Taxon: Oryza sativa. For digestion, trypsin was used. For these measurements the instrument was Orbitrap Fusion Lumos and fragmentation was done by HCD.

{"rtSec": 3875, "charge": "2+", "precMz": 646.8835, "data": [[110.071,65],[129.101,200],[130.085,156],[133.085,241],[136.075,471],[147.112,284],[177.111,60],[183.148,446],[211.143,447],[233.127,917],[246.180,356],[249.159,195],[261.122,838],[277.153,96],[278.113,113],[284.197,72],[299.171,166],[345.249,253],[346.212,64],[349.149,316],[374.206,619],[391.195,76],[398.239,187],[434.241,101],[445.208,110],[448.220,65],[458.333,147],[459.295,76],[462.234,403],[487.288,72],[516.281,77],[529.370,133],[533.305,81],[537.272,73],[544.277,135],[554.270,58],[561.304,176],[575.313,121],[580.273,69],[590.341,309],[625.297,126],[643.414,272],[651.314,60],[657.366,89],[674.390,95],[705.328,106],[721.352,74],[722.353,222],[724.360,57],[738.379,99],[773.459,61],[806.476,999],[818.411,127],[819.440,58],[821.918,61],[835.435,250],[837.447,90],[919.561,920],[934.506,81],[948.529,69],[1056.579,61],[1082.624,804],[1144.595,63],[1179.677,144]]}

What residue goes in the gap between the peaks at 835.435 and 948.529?
A difference of 113.094 is observed; it matches leucine or isoleucine (L/I), residue mass 113.084.

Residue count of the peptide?
Its length is 11 residues.

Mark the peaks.
y1 +K at 147.112, y2 +V at 246.180, y3 +V at 345.249, y4 +L at 458.333, y5 +A at 529.370, y6 +N at 643.414, y7 +Y at 806.476, y8 +I at 919.561, y9 +Y at 1082.624, y10 +P at 1179.677, y10(2+) at 590.341, b2 +LP at 211.143, b3 +Y at 374.206, b4 +I at 487.288, b7 +YNA at 835.435, b8 +L at 948.529, y1-H2O at 129.101, y1-NH3 at 130.085, y9-NH3(2+) at 533.305, b7-NH3 at 818.411, a2 at 183.148, a3 at 346.212, a4 at 459.295, internal PY-CO at 233.127, internal YI-CO at 249.159, internal PY at 261.122, internal YI at 277.153, internal YN at 278.113, internal ALV at 284.197, internal NAL at 299.171, internal YNA at 349.149, internal IYN at 391.195, internal NALV at 398.239, internal IYNA at 462.234, internal PYIY at 537.272, internal PYIYN at 651.314, internal PYIYNA at 722.353, imm Y at 136.075

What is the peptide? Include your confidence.
LPYIYNALVVK [99%]

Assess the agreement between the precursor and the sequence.
Compared with the calculated m/z (646.8843), the error amounts to -1.2 ppm.

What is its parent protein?
ATP synthase subunit beta, chloroplastic (atpB, P12085), residues 40 to 50; it is shared, with other genes numbering 3.